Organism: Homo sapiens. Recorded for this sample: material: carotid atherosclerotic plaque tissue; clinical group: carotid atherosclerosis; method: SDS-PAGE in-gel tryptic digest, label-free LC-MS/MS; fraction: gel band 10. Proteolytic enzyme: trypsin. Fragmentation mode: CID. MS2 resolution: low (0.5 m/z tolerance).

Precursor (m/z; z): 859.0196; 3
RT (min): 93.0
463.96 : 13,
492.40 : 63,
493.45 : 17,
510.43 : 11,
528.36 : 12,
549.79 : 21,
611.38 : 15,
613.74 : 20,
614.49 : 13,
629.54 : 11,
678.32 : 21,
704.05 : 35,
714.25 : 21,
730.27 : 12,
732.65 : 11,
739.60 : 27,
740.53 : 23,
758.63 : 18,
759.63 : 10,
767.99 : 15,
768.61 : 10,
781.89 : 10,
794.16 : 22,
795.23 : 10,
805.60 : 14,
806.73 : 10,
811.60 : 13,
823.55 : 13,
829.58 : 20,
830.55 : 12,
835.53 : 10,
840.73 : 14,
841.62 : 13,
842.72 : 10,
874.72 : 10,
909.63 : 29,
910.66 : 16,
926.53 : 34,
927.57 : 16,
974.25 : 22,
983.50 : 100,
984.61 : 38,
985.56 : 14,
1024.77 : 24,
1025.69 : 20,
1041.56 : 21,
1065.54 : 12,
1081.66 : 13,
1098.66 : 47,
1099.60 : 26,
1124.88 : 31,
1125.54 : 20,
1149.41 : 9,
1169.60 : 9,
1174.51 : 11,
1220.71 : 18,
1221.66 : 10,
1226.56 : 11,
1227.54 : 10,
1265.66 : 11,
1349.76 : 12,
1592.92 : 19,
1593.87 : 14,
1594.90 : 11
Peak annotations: 983.50 (y7); 492.40 (y7^2); 1098.66 (y8); 984.61 (y7 13C); 704.05 (b13^2); 1124.88 (y19^2); 909.63 (y15^2); 739.60 (b14^2); 1099.60 (y8 13C); 1024.77 (y17^2); 794.16 (y13^2); 974.25 (y16^2); 678.32 (y11^2); 714.25 (y12^2 or y5); 829.58 (b8); 1592.92 (b15); 1220.71 (b11); 758.63 (b7); 1593.87 (b15 13C); 811.60 (b8-H2O); 830.55 (b8 13C); 528.36 (b5); 1349.76 (b12); 510.43 (b5-H2O); 629.54 (b6); 1226.56 (y10); 759.63 (b7 13C); 1227.54 (y10 13C); 1221.66 (b11 13C); 1169.60 (y9)
Interpretation: EVVSLTEAC[Carbamidomethyl]C[Carbamidomethyl]AEGADPD[Carbamidomethyl]C[Carbamidomethyl]YDTR
Estimated probability: 55%
Other possibilities: EVVSLTEAC[Carbamidomethyl]C[Carbamidomethyl]AEGADPDC[Carbamidomethyl]YD[Carbamidomethyl]TR (prob. 15%)